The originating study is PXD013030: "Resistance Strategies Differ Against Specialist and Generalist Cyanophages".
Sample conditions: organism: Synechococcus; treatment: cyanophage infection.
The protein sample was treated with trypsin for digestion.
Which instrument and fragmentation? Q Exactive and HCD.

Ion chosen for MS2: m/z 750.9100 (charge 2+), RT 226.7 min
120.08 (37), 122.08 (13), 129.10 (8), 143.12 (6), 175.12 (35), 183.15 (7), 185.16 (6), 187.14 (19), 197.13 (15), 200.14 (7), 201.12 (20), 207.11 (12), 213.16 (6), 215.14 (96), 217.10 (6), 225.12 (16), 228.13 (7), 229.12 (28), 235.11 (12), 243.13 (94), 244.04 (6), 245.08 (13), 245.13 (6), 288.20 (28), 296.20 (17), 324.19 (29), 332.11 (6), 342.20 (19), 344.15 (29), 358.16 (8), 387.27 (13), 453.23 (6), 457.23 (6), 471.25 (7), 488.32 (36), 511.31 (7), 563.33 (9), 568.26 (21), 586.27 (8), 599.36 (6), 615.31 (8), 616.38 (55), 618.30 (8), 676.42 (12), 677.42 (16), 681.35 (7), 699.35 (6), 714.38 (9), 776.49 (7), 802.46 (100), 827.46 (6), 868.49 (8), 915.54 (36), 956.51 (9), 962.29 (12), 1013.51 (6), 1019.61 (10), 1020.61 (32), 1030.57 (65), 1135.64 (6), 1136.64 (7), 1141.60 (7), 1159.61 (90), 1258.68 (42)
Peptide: ELVEDLWQTVLR
How sure: 0.99
Other possibilities: -
Mods: none; Precursor mass error: +4.7 ppm; Intensity explained: 73%; Bond coverage: 10 of 11; Termini: one end was not made by the enzyme
Marked peaks: 175.12 -> y1, 288.20 -> y2, 387.27 -> y3, 488.32 -> y4, 616.38 -> y5, 802.46 -> y6, 915.54 -> y7, 1030.57 -> y8, 1159.61 -> y9, 1258.68 -> y10, 243.13 -> b2, 342.20 -> b3, 471.25 -> b4, 586.27 -> b5, 699.35 -> b6, 599.36 -> y5-NH3, 1141.60 -> y9-H2O, 225.12 -> b2-H2O, 324.19 -> b3-H2O, 453.23 -> b4-H2O, 568.26 -> b5-H2O, 681.35 -> b6-H2O, 215.14 -> a2, 185.16 -> int. LV-CO, 201.12 -> int. TV, 213.16 -> int. LV, 229.12 -> int. VE, 245.08 -> int. ED, 344.15 -> int. VED, 358.16 -> int. EDL, 457.23 -> int. LVED